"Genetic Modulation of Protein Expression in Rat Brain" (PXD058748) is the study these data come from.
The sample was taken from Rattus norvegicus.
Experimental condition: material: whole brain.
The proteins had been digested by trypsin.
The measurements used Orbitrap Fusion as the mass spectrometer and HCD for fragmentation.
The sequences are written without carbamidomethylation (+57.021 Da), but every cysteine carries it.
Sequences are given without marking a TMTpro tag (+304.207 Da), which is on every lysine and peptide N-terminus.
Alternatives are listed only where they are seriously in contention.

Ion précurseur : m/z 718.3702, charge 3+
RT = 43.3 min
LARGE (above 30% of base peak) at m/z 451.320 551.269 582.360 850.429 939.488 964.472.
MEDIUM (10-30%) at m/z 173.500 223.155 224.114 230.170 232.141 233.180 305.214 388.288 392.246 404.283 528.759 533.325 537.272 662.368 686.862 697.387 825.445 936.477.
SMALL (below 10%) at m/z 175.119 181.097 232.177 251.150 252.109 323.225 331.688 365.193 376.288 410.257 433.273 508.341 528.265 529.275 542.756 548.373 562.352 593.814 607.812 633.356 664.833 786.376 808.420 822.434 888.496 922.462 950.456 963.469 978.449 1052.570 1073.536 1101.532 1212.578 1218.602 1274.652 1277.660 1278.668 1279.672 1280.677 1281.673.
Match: VEEGMNHINQDMK
Chance of being right: 0.99
Mods: only the fixed ones | Formula: C78[13C]14H151N21[15N]4O29S2 | Precursor error: -0.7 ppm | Bonds covered: 11 of 12 | Measured neutral mass: 2152.089 Da | Order not shown by the fragments: G4-M5
Fragment matches: 223.155 -> internal HI-CO; 224.114 -> internal NH-CO; 251.150 -> internal HI; 252.109 -> internal NH; 305.214 -> intact tag; 365.193 -> internal NHI; 376.288 -> a1; 404.283 -> b1; 451.320 -> y1; 533.325 -> b2; 542.756 -> b7-NH3²⁺; 551.269 -> b7²⁺; 582.360 -> y2; 607.812 -> b8²⁺; 662.368 -> b3; 664.833 -> b9²⁺; 697.387 -> y3; 786.376 -> b11²⁺; 808.420 -> y4-NH3; 822.434 -> a5; 825.445 -> y4; 850.429 -> b5; 922.462 -> y5-NH3; 936.477 -> a6; 939.488 -> y5; 964.472 -> b6; 1052.570 -> y6; 1073.536 -> a7; 1101.532 -> b7